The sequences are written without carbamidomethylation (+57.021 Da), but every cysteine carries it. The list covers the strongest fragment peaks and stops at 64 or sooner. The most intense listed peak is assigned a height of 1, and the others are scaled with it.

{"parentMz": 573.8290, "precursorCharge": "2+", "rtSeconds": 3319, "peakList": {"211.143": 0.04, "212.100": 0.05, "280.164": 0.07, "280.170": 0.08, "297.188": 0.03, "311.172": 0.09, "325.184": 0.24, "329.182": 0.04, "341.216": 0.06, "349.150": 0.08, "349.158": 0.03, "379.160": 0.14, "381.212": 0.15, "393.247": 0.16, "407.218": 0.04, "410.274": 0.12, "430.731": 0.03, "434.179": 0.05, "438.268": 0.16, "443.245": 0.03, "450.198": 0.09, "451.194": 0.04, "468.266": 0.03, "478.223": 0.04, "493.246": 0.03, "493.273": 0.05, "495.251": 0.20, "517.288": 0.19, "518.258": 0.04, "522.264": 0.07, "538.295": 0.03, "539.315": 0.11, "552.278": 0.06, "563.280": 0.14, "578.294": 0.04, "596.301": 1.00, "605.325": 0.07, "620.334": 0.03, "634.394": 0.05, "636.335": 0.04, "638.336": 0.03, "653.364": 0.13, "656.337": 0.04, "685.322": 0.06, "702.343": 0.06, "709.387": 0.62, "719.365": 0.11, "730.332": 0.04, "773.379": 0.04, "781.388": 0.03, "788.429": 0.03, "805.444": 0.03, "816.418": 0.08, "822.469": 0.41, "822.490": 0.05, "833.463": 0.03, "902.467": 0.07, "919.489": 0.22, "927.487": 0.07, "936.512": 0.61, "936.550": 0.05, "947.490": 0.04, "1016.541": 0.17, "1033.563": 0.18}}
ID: LPNLITNYAK
Confidence: 0.99
Mods: none | Elemental formula: C53H87N13O15 | Mass error: -0.9 ppm | Intensity explained: 72% | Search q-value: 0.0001 | Order not shown by the fragments: Y8-K10
Assignments: 381.212 (y3), 495.251 (y4), 596.301 (y5), 709.387 (y6), 822.469 (y7), 936.512 (y8), 1033.563 (y9), 517.288 (y9^2+), 211.143 (b2), 325.184 (b3), 438.268 (b4), 478.223 (y4-NH3), 578.294 (y5-H2O), 805.444 (y7-NH3), 919.489 (y8-NH3), 1016.541 (y9-NH3), 634.394 (b6-H2O), 297.188 (a3), 410.274 (a4), 311.172 (ITN-H2O internal), 329.182 (ITN internal), 341.216 (NLI internal), 349.150 (NYA internal), 379.160 (TNY internal), 450.198 (TNYA internal), 539.315 (PNLIT internal), 653.364 (PNLITN internal)

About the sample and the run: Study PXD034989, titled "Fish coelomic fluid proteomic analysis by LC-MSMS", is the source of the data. Enzymatic digestion was performed using trypsin. The instrument in this experiment was timsTOF Pro.